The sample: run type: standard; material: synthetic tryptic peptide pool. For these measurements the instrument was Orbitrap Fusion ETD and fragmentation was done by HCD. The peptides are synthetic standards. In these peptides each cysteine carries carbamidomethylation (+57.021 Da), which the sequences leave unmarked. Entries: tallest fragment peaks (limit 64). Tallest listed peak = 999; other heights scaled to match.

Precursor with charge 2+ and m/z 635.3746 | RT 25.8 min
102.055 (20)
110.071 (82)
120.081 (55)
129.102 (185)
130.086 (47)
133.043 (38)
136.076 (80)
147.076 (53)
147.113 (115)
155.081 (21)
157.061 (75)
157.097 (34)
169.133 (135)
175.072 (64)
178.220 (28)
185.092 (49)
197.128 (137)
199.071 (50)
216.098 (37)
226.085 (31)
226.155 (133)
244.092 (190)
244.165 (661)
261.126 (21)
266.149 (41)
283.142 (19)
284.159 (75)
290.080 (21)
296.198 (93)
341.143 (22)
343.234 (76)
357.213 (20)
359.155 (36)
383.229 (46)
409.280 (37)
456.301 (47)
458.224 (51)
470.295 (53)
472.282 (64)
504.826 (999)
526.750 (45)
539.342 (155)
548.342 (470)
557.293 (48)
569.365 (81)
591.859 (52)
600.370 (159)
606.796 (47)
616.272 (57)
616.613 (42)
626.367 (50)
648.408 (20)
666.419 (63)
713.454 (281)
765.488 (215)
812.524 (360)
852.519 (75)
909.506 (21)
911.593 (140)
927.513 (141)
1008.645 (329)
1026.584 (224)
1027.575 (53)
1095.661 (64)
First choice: SSSPVVLKEVPK - firm
PTMs: none; Formula: C57H100N14O18; Theoretical neutral mass: 1268.7340 Da; Neutral mass: 1268.735 Da; Termini: one end was not made by the enzyme; Stretches of unproven order: K8-E9
Fragment assignments: 102.055 imm. E; 129.102 y1-H2O; 130.086 y1-NH3; 147.076 a2; 147.113 y1; 157.061 b2-H2O; 157.097 internal SP-CO; 169.133 internal PV-CO; 175.072 b2; 185.092 internal SP; 197.128 internal PV; 226.155 y2-H2O; 244.092 b3-H2O; 244.165 y2; 266.149 internal SPV-H2O; 284.159 internal SPV; 296.198 internal PVV; 341.143 b4-H2O; 343.234 y3; 357.213 internal KEV; 359.155 b4; 383.229 internal SPVV; 409.280 internal PVVL; 456.301 y8^2+; 458.224 b5; 470.295 internal VLKE; 504.826 y9^2+; 539.342 y10-H2O^2+; 548.342 y10^2+; 557.293 b6; 591.859 y11^2+; 600.370 y5; 626.367 prec-H2O^2+; 666.419 internal PVVLKE; 713.454 y6; 812.524 y7; 909.506 b9-H2O; 911.593 y8; 927.513 b9; 1008.645 y9; 1026.584 b10; 1027.575 b10 isotope